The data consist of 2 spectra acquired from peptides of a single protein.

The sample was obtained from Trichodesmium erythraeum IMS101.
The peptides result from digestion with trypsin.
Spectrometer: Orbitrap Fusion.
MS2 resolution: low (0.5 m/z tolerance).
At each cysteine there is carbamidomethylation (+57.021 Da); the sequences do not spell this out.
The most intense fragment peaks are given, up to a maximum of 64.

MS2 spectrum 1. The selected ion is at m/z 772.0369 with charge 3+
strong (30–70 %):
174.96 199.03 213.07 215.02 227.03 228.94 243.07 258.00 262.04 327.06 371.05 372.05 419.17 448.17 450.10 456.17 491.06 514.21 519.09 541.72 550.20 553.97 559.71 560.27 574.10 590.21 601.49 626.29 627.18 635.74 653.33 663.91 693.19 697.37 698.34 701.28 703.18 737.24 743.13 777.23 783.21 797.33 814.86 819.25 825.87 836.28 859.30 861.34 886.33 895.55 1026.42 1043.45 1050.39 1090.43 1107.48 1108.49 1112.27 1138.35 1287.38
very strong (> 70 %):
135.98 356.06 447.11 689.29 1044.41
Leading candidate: VEM[Oxidation]ITPEEYVGTLM[Oxidation]ELGQSR - near certain
What each peak is: 174.96 [y(1)]; 262.04 [y(2)]; 447.11 [y(4)]; 560.27 [y(5)]; 689.29 [y(6)]; 836.28 [y(7)]; 1050.39 [y(9)]; 1107.48 [y(10)]; 814.86 [y(14)++]; 1043.45 [y(18)++]; 590.21 [b(5)]; 1108.49 [b(9) or y(19)++]; 135.98 [Y immonium]

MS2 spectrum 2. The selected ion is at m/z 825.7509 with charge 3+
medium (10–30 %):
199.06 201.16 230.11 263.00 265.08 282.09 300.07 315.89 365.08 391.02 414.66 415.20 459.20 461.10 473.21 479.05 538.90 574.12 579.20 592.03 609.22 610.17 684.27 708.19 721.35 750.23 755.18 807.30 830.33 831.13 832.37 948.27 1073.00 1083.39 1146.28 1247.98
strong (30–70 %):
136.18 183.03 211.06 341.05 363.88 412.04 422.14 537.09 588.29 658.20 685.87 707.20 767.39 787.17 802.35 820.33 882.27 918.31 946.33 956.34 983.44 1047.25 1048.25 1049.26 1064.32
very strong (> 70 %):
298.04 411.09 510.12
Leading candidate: TTLVYEIPLAEVVTDFFDQM[Oxidation]K - near certain
What each peak is: 422.14 [y(3)]; 537.09 [y(4)]; 684.27 [y(5)]; 831.13 [y(6)]; 946.33 [y(7)]; 1047.25 [y(8)]; 1146.28 [y(9)]; 415.20 [b(4)]; 707.20 [b(6)]; 820.33 [b(7)]; 459.20 [b(8)++]; 298.04 [b(3)-H2O]; 802.35 [b(7)-H2O]; 708.19 [b(6) M+1]

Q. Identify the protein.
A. Elongation factor 4 (lepA, Q112D2).

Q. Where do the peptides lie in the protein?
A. VEMITPEEYVGTLMELGQSR (411-430), TTLVYEIPLAEVVTDFFDQMK (445-465).

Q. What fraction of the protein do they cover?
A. The peptides cover 41 of the 601 residues, i.e. 7%.